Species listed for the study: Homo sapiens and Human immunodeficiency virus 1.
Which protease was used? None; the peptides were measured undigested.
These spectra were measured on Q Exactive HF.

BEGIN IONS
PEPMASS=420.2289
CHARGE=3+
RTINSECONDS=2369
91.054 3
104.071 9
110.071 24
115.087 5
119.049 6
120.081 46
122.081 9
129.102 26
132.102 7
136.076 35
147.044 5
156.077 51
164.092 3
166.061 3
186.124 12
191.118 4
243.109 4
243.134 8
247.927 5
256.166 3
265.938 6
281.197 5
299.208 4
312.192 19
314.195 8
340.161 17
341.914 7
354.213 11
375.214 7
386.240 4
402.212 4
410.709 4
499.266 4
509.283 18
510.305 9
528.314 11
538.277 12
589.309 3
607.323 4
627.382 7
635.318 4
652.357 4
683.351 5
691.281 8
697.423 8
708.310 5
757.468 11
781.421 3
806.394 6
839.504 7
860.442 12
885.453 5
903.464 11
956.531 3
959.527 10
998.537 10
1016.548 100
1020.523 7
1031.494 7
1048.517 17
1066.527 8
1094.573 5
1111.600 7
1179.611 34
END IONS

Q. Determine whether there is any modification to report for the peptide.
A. No.

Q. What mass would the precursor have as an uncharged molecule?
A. That works out to 1257.665 Da: (m/z − 1.00728) × 3.

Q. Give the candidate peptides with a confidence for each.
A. FARYPNGVVVH
Match confidence: secure
Other possibilities: nothing close

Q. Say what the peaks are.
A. 110.07 H immonium; 120.08 F immonium; 136.08 Y immonium; 156.08 y1; 191.12 a2; 256.17 internal-GVV; 354.21 y3; 375.21 b3; 510.31 y5; 538.28 b4; 607.32 y6-NH3; 806.39 b7; 1094.57 y10-NH3; 1111.60 y10

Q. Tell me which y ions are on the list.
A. y1, y3, y5 and y10.